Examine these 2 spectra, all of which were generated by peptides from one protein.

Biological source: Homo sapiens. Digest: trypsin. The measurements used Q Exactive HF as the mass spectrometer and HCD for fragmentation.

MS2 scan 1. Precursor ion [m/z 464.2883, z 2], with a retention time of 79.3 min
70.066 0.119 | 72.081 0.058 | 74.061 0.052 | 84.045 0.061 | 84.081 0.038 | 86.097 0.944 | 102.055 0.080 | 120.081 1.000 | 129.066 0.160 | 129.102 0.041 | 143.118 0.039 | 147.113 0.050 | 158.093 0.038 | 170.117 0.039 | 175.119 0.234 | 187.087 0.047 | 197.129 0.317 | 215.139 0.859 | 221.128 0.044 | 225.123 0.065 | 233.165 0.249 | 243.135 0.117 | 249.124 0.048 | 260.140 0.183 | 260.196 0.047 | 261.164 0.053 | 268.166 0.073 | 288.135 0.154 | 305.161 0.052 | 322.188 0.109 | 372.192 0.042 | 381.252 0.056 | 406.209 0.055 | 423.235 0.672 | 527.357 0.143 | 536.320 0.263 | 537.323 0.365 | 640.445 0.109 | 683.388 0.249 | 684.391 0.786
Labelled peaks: 70.066 Imm-P; 72.081 Imm-V; 74.061 a1+; 84.081 Imm-K-NH3; 86.097 Imm-L/I; 129.102 y1-H2O+; 147.113 y1+; 260.140 a2+; 260.196 y2+; 268.166 internal-PAV; 288.135 b2+; 381.252 internal-LPAV; 527.357 y5+; 640.445 y6+
First choice: TWLPAVIK
Reliability: 99%

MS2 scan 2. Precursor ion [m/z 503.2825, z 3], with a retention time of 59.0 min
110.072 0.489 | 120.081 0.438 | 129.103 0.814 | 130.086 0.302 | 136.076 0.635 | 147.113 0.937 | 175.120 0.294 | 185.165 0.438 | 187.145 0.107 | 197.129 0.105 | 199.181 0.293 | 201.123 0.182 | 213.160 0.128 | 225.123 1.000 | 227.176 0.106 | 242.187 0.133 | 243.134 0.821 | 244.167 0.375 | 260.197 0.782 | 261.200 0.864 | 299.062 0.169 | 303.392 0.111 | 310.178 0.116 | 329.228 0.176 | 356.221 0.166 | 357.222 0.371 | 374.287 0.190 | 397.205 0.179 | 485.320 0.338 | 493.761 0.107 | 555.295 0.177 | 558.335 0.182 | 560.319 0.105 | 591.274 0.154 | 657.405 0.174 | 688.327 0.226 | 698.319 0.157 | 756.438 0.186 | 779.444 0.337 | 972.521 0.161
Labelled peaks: 110.072 Imm-H; 129.103 y1-H2O+; 130.086 y1-NH3+; 136.076 Imm-Y; 147.113 y1+; 185.165 a2+; 213.160 b2+; 310.178 y2+; 555.295 y9++; 560.319 y4+; 756.438 y6+; 972.521 y8+
First choice: VLSVHTDPVHLYK
Reliability: 99%

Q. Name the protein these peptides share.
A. Ras GTPase-activating-like protein IQGAP3 (IQGAP3, Q86VI3).